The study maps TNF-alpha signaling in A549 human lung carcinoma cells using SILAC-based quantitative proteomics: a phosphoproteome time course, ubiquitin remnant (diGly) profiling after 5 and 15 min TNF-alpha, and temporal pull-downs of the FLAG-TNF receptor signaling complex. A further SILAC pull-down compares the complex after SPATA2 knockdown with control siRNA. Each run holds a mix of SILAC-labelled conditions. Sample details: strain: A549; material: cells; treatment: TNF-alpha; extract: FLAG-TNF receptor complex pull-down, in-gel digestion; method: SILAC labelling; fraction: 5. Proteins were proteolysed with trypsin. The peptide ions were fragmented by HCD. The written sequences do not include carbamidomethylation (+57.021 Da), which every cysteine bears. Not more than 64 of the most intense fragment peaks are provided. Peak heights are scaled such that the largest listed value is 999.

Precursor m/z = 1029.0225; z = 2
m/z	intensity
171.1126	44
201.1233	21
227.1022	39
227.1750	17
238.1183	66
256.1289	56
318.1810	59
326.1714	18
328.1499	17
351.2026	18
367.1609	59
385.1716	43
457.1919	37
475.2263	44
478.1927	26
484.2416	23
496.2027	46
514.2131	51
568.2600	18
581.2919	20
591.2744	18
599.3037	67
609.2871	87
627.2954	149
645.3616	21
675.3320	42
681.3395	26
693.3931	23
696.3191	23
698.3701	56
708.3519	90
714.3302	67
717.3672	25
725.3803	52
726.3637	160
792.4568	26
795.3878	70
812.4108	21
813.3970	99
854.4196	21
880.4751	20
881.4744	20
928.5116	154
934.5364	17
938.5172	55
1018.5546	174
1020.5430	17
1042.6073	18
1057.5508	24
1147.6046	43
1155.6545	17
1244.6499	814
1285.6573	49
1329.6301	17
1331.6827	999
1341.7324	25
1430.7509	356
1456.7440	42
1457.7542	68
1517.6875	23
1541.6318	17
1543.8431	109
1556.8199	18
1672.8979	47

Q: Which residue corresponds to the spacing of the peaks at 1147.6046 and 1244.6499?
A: The gap comes to 97.0453. The residue that fits is proline (P), residue mass 97.0528.

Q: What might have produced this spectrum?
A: GPTEQ[+0.9840]LVSPEPEVYEILR
Conf.: 0.99

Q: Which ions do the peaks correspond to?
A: 693.3931 y5, 792.4568 y6, 1018.5546 y8, 1147.6046 y9, 1244.6499 y10, 1331.6827 y11, 1430.7509 y12, 1543.8431 y13, 256.1289 b3, 385.1716 b4, 514.2131 b5, 627.2954 b6, 726.3637 b7, 813.3970 b8, 238.1183 b3-H2O, 367.1609 b4-H2O, 496.2027 b5-H2O, 609.2871 b6-H2O, 708.3519 b7-H2O, 795.3878 b8-H2O, 599.3037 a6, 698.3701 a7, 227.1022 PE internal, 227.1750 IL internal, 326.1714 PEV internal, 328.1499 PTE internal, 457.1919 PTEQ[+0.9840] internal

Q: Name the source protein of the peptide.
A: Protein phosphatase 1B (PPM1B, O75688), residues 214 to 231.

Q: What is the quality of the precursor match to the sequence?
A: The deviation from the calculated m/z of 1029.0255 is -2.9 ppm.

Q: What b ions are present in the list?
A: b3, b4, b5, b6, b7 and b8.